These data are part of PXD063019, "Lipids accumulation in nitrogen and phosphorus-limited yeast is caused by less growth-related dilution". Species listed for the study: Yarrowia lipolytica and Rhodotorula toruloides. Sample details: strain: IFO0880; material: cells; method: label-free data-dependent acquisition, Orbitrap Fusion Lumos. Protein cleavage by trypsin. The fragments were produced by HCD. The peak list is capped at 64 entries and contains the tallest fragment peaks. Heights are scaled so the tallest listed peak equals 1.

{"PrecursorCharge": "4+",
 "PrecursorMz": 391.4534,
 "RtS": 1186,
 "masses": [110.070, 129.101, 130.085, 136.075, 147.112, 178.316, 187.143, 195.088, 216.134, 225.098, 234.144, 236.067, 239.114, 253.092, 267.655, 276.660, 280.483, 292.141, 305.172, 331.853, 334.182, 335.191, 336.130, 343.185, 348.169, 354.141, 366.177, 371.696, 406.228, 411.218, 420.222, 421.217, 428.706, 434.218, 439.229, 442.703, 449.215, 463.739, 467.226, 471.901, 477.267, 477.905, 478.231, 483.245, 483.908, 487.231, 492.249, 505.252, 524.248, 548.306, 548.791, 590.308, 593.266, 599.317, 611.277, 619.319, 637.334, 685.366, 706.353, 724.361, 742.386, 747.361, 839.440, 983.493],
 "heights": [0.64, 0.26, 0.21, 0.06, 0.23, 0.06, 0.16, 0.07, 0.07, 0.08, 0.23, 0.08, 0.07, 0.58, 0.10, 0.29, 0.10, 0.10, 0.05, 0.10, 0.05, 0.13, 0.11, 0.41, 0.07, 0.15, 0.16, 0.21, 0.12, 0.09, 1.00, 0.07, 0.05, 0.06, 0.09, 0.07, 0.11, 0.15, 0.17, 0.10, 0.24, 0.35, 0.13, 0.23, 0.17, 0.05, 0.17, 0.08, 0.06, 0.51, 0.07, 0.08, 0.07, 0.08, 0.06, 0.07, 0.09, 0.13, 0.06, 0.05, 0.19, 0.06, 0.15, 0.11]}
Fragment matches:
110.07	immonium H
129.10	y1-H2O
130.09	y1-NH3
147.11	y1
195.09	internal GH
216.13	y2-H2O
225.10	internal DH-CO
234.14	y2
239.11	internal HT
253.09	internal DH
280.48	y9+++
292.14	internal PGH
334.18	y7-H2O++
335.19	y3
336.13	internal DHT-H2O
343.19	y7++
348.17	b3-H2O
354.14	internal DHT
366.18	b3
371.70	y8++
406.23	y4
411.22	b8++
420.22	y9++
434.22	internal PGHAA
439.23	a4
449.22	b4-H2O
463.74	y10++
467.23	b4
477.27	y5
483.25	y11-H2O++
483.91	y15+++
492.25	y11++
505.25	internal PGHAAA
548.31	y6
548.79	y12++
590.31	y13-H2O++
599.32	y13++
619.32	b6-H2O
637.33	b6
685.37	y7
706.35	b7-H2O
724.36	b7
742.39	y8
839.44	y9
983.49	y11
Candidates:
1. LDHTLGSPGHAAATSK (firm)
Theoretical neutral mass: 1561.7849 Da
Mass error: -0.2 ppm
Matched intensity: 80%
Bond coverage: 14 of 15
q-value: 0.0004
Protein match: Uncharacterized protein (FGENESH: predicted gene_8.375, A0A0K3CG10)
Location: 1001-1016
Protein's organism: Rhodotorula toruloides
Measured neutral mass: 1561.784 Da
Order not shown by the fragments: D2-H3